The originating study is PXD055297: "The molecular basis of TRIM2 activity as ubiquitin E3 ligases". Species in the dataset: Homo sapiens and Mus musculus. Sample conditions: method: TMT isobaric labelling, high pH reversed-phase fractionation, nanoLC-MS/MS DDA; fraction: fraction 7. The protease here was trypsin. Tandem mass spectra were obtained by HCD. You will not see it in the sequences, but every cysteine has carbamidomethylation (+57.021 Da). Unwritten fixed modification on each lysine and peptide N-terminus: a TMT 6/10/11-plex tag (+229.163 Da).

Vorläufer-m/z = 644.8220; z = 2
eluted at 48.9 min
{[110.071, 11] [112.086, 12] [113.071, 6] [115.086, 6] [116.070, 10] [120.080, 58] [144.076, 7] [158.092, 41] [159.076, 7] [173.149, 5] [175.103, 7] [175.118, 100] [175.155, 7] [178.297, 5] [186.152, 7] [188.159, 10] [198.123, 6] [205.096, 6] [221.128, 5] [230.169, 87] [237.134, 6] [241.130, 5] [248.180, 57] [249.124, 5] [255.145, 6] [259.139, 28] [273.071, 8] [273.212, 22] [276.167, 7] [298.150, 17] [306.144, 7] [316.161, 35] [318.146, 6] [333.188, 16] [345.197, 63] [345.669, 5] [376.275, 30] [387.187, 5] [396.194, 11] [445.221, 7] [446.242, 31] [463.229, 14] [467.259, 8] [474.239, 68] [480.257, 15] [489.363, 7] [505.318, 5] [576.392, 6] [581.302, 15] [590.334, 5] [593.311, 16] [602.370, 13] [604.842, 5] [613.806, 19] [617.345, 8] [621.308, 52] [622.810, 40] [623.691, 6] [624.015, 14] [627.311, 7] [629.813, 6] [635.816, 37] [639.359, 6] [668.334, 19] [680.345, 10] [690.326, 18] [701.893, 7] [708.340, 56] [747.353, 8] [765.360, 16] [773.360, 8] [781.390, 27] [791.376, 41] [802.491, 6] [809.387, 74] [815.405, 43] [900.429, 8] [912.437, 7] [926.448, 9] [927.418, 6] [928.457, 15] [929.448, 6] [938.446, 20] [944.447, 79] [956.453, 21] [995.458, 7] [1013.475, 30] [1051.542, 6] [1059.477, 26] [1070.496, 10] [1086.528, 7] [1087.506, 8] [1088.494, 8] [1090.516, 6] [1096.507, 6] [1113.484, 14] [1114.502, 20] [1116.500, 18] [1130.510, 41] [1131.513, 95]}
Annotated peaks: 175.118 is y1+ | 276.167 is y2+ | 333.188 is y3+ | 480.257 is y4+ | 581.302 is y5+ | 668.334 is y6+ | 815.405 is y7+ | 944.447 is y8+ | 345.197 is b1+ | 474.239 is b2+ | 621.308 is b3+ | 708.340 is b4+ | 809.387 is b5+ | 956.453 is b6+ | 1013.475 is b7+ | 158.092 is y1-NH3+ | 259.139 is y2-NH3+ | 316.161 is y3-NH3+ | 463.229 is y4-NH3+ | 927.418 is y8-NH3+ | 690.326 is b4-H2O+ | 791.376 is b5-H2O+ | 938.446 is b6-H2O+ | 995.458 is b7-H2O+ | 1096.507 is b8-H2O+ | 446.242 is a2+ | 593.311 is a3+ | 680.345 is a4+ | 781.390 is a5+ | 928.457 is a6+ | 635.816 is p-H2O++ | 159.076 is int(GT) | 205.096 is int(FG) | 221.128 is int(TF-CO) | 249.124 is int(TF) | 306.144 is int(TFG) | 112.086 is R-NH3 immonium | 120.080 is F immonium | 230.169 is whole tag
Proposed peptide: DEFSTFGTR
ID confidence: confident
Could also be: none found
Error: -0.3 ppm
Intensity explained: 61%
Bonds covered: 8 of 8
Protein's organism: Mus musculus
Observed mass: 1287.629 Da